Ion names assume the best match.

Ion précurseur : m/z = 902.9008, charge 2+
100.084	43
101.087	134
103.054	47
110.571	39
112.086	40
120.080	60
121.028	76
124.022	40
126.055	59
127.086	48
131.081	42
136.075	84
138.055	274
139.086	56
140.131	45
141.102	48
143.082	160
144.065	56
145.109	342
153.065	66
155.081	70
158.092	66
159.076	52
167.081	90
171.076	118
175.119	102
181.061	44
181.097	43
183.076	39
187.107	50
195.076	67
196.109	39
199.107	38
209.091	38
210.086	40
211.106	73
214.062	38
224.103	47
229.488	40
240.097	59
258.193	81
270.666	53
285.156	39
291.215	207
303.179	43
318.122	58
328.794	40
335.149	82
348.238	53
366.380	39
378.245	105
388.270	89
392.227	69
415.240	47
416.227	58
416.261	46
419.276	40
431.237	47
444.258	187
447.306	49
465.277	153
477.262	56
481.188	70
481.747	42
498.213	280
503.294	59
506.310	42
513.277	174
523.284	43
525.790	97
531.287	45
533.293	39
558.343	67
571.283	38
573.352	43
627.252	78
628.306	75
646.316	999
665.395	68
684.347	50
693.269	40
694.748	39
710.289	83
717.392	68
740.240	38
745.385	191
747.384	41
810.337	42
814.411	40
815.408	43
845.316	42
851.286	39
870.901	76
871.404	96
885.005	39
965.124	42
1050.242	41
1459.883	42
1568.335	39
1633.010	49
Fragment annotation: 175.119: y1, 335.149: y2, 498.213: y3, 627.252: y4, 258.193: b1, 444.258: b2, 531.287: b3, 646.316: b4, 745.385: b5, 158.092: y1-NH3, 318.122: y2-NH3, 481.188: y3-NH3, 710.289: y5-CH4SO, 513.277: b3-H2O, 628.306: b4-H2O, 814.411: b6-H2O, 416.261: a2, 503.294: a3, 717.392: a5, 870.901: p-CH4SO++, 112.086: Imm-R-NH3, 136.075: Imm-Y, 145.109: intact tag, 871.404: p-CH4SO++ 13C
Candidate sequences:
- [+144.1021]-LE[+57.0215]SDVSAQM[+15.9949]EYC[+57.0215]R | 90%
Elemental formula: C70[13C]3H117N20[15N]O28S2; Calculated monoisotopic mass: 1803.7889 Da; Error: -1.0 ppm; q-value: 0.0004; From protein: Fibrinogen beta chain (FGB, P02675); Position in protein: 212-224; Observed mass: 1803.787 Da

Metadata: Sample: Homo sapiens. Experimental condition: material: brain vessel tissue; groups in itraq mix: control and three intracranial aneurysm subgroups (pooled). The proteins were cleaved with trypsin. The fragmentation method was HCD, and the measurements were made on LTQ Orbitrap.